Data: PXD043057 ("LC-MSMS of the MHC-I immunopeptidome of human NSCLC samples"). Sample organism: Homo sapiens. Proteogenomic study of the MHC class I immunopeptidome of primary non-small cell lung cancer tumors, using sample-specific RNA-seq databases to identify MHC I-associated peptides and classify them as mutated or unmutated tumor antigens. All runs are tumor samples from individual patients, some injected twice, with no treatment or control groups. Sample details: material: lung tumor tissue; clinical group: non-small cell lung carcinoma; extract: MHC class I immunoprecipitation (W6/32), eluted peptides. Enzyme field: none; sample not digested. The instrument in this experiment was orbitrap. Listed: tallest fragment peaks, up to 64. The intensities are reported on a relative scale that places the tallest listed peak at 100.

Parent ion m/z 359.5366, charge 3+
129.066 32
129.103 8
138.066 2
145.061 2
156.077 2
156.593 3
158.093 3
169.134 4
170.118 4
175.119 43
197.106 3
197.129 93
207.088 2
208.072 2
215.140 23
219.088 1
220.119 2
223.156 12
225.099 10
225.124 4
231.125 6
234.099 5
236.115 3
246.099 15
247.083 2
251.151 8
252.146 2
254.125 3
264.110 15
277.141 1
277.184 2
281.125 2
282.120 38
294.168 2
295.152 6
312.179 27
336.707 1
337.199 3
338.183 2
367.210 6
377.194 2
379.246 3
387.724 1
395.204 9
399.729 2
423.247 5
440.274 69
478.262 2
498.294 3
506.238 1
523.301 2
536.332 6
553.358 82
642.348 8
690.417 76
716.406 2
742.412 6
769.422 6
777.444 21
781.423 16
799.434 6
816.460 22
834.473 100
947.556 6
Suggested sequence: EIGSHIKHR (0.99)
Modified residues: none
Chemical formula: C46H77N17O13
Theoretical neutral mass: 1075.5887 Da
Error: -0.7 ppm
Cleavages seen: 8 of 8
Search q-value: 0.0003
Protein's organism: Homo sapiens
Stretches of unproven order: none
Fragment ions: 175.12 [y1 +R], 312.18 [y2 +H], 156.59 [y2^2+], 440.27 [y3 +K], 553.36 [y4 +I], 277.18 [y4^2+], 690.42 [y5 +H], 777.44 [y6 +S], 834.47 [y7 +G], 947.56 [y8 +I], 158.09 [y1-NH3], 294.17 [y2-H2O], 295.15 [y2-NH3], 423.25 [y3-NH3], 536.33 [y4-NH3], 337.20 [y5-NH3^2+], 816.46 [y7-H2O], 225.12 [b2-H2O], 506.24 [b5-H2O], 215.14 [a2], 145.06 [int(GS)], 197.11 [int(SH-CO)], 207.09 [int(SH-H2O)], 223.16 [int(HI-CO)], 225.10 [int(SH)], 251.15 [int(HI)], 264.11 [int(GSH-H2O)], 282.12 [int(GSH)], 338.18 [int(SHI)], 379.25 [int(HIK)], 395.20 [int(IGSH)]